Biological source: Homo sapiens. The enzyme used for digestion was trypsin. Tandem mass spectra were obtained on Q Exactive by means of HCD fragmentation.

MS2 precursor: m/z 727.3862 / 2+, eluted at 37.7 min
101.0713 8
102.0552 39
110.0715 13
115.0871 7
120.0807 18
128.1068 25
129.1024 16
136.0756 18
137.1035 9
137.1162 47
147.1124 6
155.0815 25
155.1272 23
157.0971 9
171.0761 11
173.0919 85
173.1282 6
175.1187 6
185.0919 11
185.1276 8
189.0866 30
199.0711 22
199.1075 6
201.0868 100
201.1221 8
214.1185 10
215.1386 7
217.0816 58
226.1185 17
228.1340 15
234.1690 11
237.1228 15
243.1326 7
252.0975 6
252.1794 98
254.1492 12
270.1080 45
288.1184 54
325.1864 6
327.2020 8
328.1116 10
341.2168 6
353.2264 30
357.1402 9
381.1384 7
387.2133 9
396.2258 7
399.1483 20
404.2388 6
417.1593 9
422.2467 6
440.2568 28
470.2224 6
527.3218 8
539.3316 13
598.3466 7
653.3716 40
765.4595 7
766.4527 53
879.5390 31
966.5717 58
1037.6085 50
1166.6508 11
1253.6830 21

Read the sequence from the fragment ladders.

Taking the precursor at m/z 727.3862 with its charge of 2+, we get a neutral mass of 1452.758 Da.

y ions in order from the C-terminus, measured from water plus a proton (19.018):
y1 155.1272: +136.1094 = K(+8.01)
y2 252.1794: +97.0522 = P
y3 353.2264: +101.0470 = T
y4 440.2568: +87.0304 = S
y5 539.3316: +99.0748 = V
y6 653.3716: +114.0400 = N
y7 766.4527: +113.0811 = L/I
y8 879.5390: +113.0863 = L/I
y9 966.5717: +87.0327 = S
y10 1037.6085: +71.0368 = A
y11 1166.6508: +129.0423 = E
y12 1253.6830: +87.0322 = S
Mass difference, last y ion to MH+: 200.08 = a gap that may be A + E (this step gives no order)

b series read N-terminus first; origin at a proton (1.007):
b2 201.0868: +200.0795 = a gap that may be A + E (this step gives no order)
b3 288.1184: +87.0316 = S
b4 417.1593: +129.0409 = E

Partial sequence: {200.0795}SEASLLNVSTPK[Label:13C(6)15N(2)]. Mass does not tell L from I, so L stands for either.

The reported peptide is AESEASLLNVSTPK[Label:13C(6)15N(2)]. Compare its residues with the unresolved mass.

200.0795: AE, 200.080 by calculation
Peptide mass: 1452.755 Da (calculated).

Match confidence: 99%
Identified fragments:
* 102.0552 = immonium E
* 137.1162 = y_1-H2O
* 155.1272 = y_1
* 171.0761 = internal ST-H2O
* 173.0919 = a_2
* 173.1282 = internal SL-CO
* 189.0866 = internal ST
* 199.0711 = internal ES-H2O
* 199.1075 = internal TP
* 201.0868 = b_2
* 201.1221 = internal SL
* 214.1185 = internal NV
* 217.0816 = internal ES
* 228.1340 = internal LN
* 234.1690 = y_2-H2O
* 252.1794 = y_2
* 270.1080 = b_3-H2O
* 288.1184 = b_3
* 327.2020 = internal LNV
* 341.2168 = internal LLN
* 353.2264 = y_3
* 399.1483 = b_4-H2O
* 417.1593 = b_4
* 422.2467 = y_4-H2O
* 440.2568 = y_4
* 539.3316 = y_5
* 653.3716 = y_6
* 766.4527 = y_7
* 879.5390 = y_8
* 966.5717 = y_9
* 1037.6085 = y_10
* 1166.6508 = y_11
* 1253.6830 = y_12